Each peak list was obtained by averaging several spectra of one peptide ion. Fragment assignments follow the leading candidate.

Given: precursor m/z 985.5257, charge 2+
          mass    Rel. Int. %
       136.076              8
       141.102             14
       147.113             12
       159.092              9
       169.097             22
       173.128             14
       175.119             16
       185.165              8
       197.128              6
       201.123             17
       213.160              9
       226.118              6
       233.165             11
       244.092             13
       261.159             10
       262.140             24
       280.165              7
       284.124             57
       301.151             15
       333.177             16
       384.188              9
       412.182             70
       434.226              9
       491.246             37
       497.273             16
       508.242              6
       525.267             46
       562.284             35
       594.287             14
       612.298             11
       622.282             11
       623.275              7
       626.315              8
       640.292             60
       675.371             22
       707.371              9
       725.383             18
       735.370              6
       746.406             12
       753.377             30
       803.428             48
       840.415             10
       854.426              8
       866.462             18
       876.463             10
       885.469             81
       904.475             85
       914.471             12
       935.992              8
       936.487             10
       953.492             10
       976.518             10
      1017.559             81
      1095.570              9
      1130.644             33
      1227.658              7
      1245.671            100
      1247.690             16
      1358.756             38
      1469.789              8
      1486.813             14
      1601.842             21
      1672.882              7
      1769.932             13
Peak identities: 147.113 y1 +K; 262.140 y2 +N[Deamidated]; 333.177 y3 +A; 434.226 y4 +T; 491.246 y5 +G; 562.284 y6 +A; 675.371 y7 +L; 746.406 y8 +A; 803.428 y9 +G; 904.475 y10 +T; 1017.559 y11 +I; 1130.644 y12 +I; 1245.671 y13 +D; 1358.756 y14 +I; 1486.813 y15 +Q; 1601.842 y16 +D; 1672.882 y17 +A; 1769.932 y18 +P; 885.469 y18^2; 935.992 y19^2 +T; 201.123 b2 +VT; 612.298 b6; 725.383 b7 +I; 840.415 b8 +D; 953.492 b9 +I; 1227.658 y13-18; 1469.789 y15-17; 876.463 y18-18^2; 280.165 b3-18; 594.287 b6-18; 707.371 b7-18; 173.128 a2; 976.518 precursor-18^2; 141.102 internal-PA-28; 169.097 internal-PA; 244.092 internal-DQ; 284.124 internal-PAD; 301.151 internal-AGTA; 412.182 internal-PADQ; 525.267 internal-PADQI; 640.292 internal-PADQID; 936.487 y19^2 isotope
Likeliest peptide: VTPADQIDIITGALAGTAN[Deamidated]K (0.99)
Formula: C85H144N22O31
Intensity explained: 83%
Stretches of unproven order: none

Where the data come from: The sample analysed here came from Escherichia coli. Note that fragmentation was by HCD.